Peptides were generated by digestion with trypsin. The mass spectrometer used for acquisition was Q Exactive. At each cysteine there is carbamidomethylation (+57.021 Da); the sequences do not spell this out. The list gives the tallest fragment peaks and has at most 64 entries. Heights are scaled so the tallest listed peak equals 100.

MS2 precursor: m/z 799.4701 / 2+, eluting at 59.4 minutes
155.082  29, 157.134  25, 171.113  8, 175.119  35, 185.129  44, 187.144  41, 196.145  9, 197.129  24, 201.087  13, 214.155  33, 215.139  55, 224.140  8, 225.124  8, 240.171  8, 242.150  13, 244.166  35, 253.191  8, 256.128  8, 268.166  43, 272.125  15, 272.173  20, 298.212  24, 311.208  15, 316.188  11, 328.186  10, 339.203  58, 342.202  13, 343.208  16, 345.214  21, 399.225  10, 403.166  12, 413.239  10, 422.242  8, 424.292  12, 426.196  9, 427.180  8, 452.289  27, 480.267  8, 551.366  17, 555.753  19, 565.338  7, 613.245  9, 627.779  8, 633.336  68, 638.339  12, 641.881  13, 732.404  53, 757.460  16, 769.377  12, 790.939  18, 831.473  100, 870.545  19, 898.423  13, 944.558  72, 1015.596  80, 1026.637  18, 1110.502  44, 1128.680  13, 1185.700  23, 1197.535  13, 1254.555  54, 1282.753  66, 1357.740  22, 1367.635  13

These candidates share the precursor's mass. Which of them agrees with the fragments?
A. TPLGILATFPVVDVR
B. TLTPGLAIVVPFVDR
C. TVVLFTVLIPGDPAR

Option B: TLTPGLAIVVPFVDR.

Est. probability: 99%
Matched peaks:
ion	m/z
y1	175.119
y5	633.336
y6	732.404
y7	831.473
y8	944.558
y9	1015.596
y10	1128.680
y11	1185.700
y12	1282.753
y12 2+	641.881
b2	215.139
b3	316.188
b4	413.239
b2-H2O	197.129
b6-H2O	565.338
a2	187.144
int. PG	155.082
int. GL	171.113
int. GLA	242.150
int. TPG	256.128
int. PGL	268.166
int. PGLA	339.203
int. PGLAI	452.289
Likely co-fragmented peptide: LAILDVMAEAIGSPDEMSAHAPR, 3+, precursor 798.73. Ions: b2 185.129, y2 272.173, b3 298.212, y3 343.208, y4 480.267, y6 638.339, y7 769.377, y8 898.423, y10 1110.502, y11 1197.535, y12 1254.555, y13 1367.635